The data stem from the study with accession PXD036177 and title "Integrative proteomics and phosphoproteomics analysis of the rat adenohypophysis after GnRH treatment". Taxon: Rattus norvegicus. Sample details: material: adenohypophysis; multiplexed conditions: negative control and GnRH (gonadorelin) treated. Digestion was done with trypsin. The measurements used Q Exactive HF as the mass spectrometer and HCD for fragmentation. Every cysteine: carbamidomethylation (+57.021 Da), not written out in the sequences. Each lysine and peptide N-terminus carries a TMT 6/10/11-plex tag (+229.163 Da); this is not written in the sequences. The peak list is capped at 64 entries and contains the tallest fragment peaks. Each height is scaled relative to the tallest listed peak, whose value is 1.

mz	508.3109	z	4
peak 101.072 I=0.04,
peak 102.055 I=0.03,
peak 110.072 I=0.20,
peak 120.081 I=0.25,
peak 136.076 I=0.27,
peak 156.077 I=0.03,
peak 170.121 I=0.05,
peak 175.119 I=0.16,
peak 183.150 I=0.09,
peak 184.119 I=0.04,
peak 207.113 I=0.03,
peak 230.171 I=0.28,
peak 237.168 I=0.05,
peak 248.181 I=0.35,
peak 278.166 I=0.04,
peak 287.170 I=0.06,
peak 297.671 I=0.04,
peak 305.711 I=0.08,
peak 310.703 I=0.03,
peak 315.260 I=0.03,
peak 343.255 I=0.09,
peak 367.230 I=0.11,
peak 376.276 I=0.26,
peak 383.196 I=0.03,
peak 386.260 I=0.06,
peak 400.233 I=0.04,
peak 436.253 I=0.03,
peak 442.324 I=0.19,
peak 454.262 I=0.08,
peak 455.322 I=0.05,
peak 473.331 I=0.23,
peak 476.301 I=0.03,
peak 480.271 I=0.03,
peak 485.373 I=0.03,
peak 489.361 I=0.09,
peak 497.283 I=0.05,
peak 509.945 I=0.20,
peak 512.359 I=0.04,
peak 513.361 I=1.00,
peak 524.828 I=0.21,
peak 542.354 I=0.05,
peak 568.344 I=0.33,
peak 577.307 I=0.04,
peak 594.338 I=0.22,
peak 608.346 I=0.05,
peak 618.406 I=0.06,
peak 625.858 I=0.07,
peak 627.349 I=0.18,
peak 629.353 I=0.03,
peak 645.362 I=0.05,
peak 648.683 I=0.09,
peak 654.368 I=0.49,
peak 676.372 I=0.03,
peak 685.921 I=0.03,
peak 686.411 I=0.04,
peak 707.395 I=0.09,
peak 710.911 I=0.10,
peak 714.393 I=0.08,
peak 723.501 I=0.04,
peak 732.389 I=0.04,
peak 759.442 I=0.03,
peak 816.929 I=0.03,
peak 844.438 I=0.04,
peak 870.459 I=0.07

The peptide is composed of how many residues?
It contains 15 residues.

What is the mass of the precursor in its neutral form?
Using (m/z − 1.00728) × 4, the mass is 2029.214 Da.

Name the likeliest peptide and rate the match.
IVAPIGDSPKPPPQR
Probability: 0.99

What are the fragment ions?
y1	175.119
y3	400.233
y4	497.283
y5	594.338
y5^2+	297.671
y6^2+	476.301
y7^2+	524.828
y8^2+	568.344
y9^2+	625.858
y10^2+	654.368
y11^2+	710.911
y12^2+	759.442
b1	343.255
b2	442.324
b3	513.361
b5	723.501
y5-NH3	577.307
y10-H2O^2+	645.362
a1	315.260
internal PIGD	383.196
internal PK	455.322
internal SPK	542.354
imm. Q	101.072
whole tag	230.171

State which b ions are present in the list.
b1, b2, b3 and b5.

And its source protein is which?
6-phosphogluconolactonase (Pgls, P85971), residues 171 to 185; it is shared, with other genes numbering 1.